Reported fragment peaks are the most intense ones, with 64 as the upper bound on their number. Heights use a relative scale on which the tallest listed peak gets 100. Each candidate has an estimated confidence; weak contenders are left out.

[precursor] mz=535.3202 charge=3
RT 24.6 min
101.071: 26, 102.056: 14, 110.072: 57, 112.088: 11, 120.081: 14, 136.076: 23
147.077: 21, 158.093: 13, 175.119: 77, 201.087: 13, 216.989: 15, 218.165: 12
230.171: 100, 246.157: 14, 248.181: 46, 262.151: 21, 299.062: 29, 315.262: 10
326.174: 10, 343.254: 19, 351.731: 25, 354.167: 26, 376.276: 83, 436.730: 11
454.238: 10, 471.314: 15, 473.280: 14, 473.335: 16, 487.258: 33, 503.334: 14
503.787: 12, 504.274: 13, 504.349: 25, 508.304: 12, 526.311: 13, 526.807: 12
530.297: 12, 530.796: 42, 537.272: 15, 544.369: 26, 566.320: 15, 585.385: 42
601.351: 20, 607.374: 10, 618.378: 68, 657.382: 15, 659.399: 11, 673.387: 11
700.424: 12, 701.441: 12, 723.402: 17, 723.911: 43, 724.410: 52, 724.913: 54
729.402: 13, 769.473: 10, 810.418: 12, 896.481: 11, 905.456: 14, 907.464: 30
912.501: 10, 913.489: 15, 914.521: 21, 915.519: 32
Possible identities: {"[TMT6plex]-K[TMT6plex]WGDDAPK[TMT6plex]": 0.90}
Molecular formula: C65[13C]12H121N14[15N]3O19
Monoisotopic mass: 1602.9338 Da
Precursor mass error: +3.1 ppm
Share of listed intensity explained: 20%
Measured neutral mass: 1602.939 Da
Order not fixed by the main ion series: K1-D4
What each peak is:
| m/z | ion |
|---|---|
| 376.276 | y1+ |
| 473.335 | y2+ |
| 544.369 | y3+ |
| 659.399 | y4+ |
| 473.280 | b4++ |
| 530.796 | b5++ |
| 566.320 | b6++ |
| 230.171 | tag ion |

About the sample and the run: Material from Rattus norvegicus was analysed. Conditions of this sample: material: adenohypophysis; multiplexed conditions: negative control and GnRH (gonadorelin) treated. The digesting enzyme was trypsin. The instrument was Q Exactive HF, and the fragmentation method was HCD.